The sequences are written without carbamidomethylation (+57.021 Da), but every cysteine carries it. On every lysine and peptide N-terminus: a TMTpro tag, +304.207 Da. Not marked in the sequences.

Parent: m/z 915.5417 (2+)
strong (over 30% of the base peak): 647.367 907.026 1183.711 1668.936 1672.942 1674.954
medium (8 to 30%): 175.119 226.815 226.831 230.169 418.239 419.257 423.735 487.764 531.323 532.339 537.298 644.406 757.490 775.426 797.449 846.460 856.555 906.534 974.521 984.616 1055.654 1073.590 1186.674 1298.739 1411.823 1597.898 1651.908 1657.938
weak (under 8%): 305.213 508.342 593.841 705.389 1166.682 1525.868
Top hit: NLDQAQVILLGVSR, high, 99%
Modifications: only the fixed ones
Precursor error: -0.4 ppm
Backbone bonds with an ion: 11 of 13
Observed mass: 1829.069 Da
What each peak is: {"175.119": "y1", "305.213": "whole tag", "418.239": "y4", "419.257": "b1", "531.323": "y5", "532.339": "b2", "644.406": "y6", "647.367": "b3", "757.490": "y7", "775.426": "b4", "846.460": "b5", "856.555": "y8", "906.534": "precursor-H2O^2", "907.026": "precursor-NH3^2", "974.521": "b6", "984.616": "y9", "1055.654": "y10", "1073.590": "b7", "1166.682": "y11-NH3", "1183.711": "y11", "1186.674": "b8", "1298.739": "y12", "1411.823": "y13"}

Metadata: Digestion of the proteins employed trypsin. The mass spectrometer was Orbitrap Fusion Lumos.